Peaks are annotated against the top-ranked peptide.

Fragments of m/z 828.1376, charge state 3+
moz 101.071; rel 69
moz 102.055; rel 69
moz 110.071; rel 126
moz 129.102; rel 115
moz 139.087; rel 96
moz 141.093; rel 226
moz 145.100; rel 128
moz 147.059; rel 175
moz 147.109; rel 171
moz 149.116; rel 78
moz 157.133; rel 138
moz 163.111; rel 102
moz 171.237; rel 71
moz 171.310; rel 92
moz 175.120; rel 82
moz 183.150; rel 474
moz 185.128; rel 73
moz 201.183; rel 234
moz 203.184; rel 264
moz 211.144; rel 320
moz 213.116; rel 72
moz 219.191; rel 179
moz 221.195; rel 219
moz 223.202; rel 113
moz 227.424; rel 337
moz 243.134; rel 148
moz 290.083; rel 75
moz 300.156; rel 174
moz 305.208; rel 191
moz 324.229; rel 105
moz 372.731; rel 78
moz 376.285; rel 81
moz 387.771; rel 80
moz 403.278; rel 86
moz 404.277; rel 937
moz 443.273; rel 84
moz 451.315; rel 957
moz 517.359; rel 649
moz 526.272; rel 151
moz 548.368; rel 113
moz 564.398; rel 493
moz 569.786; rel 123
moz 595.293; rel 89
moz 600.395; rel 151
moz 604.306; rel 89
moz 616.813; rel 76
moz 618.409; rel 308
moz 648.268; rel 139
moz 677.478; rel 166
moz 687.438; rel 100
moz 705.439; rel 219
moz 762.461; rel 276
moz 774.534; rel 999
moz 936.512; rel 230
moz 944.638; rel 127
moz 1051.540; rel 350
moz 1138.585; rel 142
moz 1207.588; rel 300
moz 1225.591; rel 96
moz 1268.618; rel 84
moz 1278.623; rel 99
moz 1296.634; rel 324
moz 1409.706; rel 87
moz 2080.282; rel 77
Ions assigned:
451.32  y1
564.40  y2
677.48  y3
774.53  y4
387.77  y4²⁺
944.64  y6
404.28  b1
517.36  b2
618.41  b3
705.44  b4
762.46  b5
936.51  b6
1051.54  b7
1225.59  b9
1296.63  b10
1409.71  b11
600.40  b3-H2O
687.44  b4-H2O
1207.59  b9-H2O
1278.62  b10-H2O
376.29  a1
157.13  AL-CO internal
183.15  LP-CO internal
185.13  AL internal
211.14  LP internal
243.13  LE internal
300.16  LEG internal
102.06  imm(E)
Rank 1: (itraq8)-VLTSGC(pam)DSSALEGLPLIK(itraq8)
Confidence in the match: highly likely
PTMs: an iTRAQ 8-plex tag on the N-terminus, propionamide on C6 and an iTRAQ 8-plex tag on K18; Formula: C95[13C]14H188N26[15N]2O34S; Calculated mass: 2481.3974 Da; Precursor mass error: -2.6 ppm; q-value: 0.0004; Order not fixed by the main ion series: G13-L14

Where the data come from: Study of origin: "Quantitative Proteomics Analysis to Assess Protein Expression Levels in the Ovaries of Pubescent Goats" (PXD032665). Sample from Capra hircus. Conditions of this sample: strain: Anhui white goat; material: ovary; itraq mix: prepubertal and pubertal ovaries. Enzyme used for proteolysis: trypsin. Recorded on Q Exactive HF.